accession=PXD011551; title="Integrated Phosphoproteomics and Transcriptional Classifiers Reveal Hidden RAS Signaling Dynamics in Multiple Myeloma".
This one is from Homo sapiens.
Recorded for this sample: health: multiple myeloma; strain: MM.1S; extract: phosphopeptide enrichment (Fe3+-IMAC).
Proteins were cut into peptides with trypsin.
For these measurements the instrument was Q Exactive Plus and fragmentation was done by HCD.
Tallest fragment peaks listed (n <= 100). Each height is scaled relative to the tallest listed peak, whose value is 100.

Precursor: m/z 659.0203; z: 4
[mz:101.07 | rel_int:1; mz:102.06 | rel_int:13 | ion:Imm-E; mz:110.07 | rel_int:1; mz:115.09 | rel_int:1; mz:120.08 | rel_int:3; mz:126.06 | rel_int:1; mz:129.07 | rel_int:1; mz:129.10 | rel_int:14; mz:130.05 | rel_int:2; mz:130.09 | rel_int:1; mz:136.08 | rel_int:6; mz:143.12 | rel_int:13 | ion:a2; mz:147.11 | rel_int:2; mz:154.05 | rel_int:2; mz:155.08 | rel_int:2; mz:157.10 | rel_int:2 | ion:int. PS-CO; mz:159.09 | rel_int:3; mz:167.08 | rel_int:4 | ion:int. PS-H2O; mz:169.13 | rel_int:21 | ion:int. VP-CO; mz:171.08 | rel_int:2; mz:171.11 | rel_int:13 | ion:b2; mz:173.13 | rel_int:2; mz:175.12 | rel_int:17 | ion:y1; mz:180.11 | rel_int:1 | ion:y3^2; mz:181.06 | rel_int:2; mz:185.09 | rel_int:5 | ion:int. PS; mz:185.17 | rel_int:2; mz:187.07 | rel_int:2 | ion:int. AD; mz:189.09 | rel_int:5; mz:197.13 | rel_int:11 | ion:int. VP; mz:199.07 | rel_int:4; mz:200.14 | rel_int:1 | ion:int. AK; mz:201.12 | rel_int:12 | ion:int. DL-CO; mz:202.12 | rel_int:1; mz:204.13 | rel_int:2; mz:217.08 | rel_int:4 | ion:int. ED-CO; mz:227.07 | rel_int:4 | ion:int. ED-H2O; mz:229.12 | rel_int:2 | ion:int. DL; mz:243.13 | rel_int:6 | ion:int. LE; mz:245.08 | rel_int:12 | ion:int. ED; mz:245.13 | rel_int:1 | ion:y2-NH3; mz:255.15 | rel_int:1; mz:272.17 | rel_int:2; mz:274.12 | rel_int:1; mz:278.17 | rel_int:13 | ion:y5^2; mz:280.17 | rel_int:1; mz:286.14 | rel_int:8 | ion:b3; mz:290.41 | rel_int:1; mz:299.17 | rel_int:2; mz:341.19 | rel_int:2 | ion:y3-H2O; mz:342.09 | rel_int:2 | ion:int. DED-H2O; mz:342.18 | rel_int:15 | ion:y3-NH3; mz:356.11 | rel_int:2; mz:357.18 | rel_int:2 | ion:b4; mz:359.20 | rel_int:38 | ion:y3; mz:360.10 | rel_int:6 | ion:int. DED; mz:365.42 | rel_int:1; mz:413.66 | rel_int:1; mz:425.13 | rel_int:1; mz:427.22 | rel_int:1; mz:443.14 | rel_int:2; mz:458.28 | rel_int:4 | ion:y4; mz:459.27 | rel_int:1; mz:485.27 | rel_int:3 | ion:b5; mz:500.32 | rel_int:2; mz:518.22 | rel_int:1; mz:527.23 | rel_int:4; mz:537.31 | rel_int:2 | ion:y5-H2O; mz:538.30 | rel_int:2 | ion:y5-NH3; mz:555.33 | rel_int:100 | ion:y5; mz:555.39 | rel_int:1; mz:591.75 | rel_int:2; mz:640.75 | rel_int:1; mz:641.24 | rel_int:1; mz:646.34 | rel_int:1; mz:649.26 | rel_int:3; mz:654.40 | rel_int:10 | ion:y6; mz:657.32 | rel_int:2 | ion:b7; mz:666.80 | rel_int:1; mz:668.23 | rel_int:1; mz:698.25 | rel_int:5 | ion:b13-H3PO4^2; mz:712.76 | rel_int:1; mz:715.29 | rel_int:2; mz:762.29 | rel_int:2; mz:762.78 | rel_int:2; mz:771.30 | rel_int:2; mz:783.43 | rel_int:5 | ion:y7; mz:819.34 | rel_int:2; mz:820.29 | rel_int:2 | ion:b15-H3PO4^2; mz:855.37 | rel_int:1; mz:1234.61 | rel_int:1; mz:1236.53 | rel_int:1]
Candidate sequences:
1. VADAKGDS(ph)ES(ph)EEDEDLEVPVPSR (firm, 99%)
PTMs: phosphorylation on S8 and phosphorylation on S10 | Chemical formula: C101H163N27O51P2 | Calculated mass: 2632.0466 Da | Error: +2.1 ppm | Explained intensity: 76% | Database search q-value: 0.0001 | Protein's organism: Homo sapiens